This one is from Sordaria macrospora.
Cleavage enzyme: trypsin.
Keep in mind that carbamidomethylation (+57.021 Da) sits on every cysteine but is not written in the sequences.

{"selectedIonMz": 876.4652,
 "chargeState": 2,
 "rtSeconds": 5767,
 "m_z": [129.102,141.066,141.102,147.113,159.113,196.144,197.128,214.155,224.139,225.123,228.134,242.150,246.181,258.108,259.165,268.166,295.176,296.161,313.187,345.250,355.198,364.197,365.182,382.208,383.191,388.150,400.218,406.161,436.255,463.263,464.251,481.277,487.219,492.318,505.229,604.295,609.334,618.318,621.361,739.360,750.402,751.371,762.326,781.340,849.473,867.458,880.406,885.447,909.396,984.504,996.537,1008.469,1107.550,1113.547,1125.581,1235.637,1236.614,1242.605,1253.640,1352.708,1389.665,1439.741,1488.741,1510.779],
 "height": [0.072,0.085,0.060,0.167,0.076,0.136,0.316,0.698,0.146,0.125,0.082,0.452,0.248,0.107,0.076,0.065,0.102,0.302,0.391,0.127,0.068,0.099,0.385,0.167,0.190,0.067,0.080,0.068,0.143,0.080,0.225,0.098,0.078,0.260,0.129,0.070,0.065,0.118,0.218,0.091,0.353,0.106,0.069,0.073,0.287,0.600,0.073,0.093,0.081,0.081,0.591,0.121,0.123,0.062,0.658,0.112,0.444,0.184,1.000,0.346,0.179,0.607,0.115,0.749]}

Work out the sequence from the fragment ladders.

The neutral mass calculated from the precursor m/z 876.4652 and charge 2+ is 1750.916 Da.

y-ion ladder, read starting at the C-terminus, from H2O plus a proton (19.018):
y1 147.113: +128.095 = K
y2 246.181: +99.068 = V
y3 345.250: +99.069 = V
y4 492.318: +147.068 = F
y5 621.361: +129.043 = E
y6 750.402: +129.041 = E
y7 849.473: +99.071 = V
y8 996.537: +147.064 = F
y9 1125.581: +129.044 = E
y10 1253.640: +128.059 = Q
y11 1352.708: +99.068 = V
y12 1439.741: +87.033 = S
y13 1510.779: +71.038 = A
From the end of the y ladder to the whole peptide (MH+): 241.14 = possibly L/I + Q (order not shown)

b ladder, read from the N-terminal end, beginning with a proton (1.007):
b2 242.150: +241.143 = possibly L/I + Q (order not shown)
b3 313.187: +71.037 = A
b4 400.218: +87.031 = S

The steps fix [241.143]ASVQEFVEEFVVK, where a mass stands for residues that they leave open.

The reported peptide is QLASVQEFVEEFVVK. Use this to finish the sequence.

QL accounts for the 241.143 gap (calc. 241.143).
Whole peptide: calculated 1750.914 Da, measured 1750.916.

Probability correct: 0.99
Explained peaks: y10 (1253.640); y13 (1510.779); a2 (214.155); y9 (1125.581); y12 (1439.741); precursor-18(2+) (867.458); y8 (996.537); b2 (242.150); y10-17 (1236.614); b3 (313.187); y6 (750.402); y11 (1352.708); b3-17 (296.161); y7 (849.473); y4 (492.318); y2 (246.181); y5 (621.361); b4-17 (383.191); b11-18 (1242.605); b12-18 (1389.665); b4-18 (382.208); y1 (147.113); b2-18 (224.139); int EFVE (505.229); y3 (345.250); b2-17 (225.123); y10-18(2+) (618.318); b13-18 (1488.741); y10-18 (1235.637); int QE (258.108); b3-18 (295.176); b5-18 (481.277); b8-18 (885.447); b7-17 (739.360); int VQ (228.134); b4 (400.218); y1-18 (129.102); int EEF (406.161); int EEF-18 (388.150); b6-18 (609.334); b10-18 (1113.547)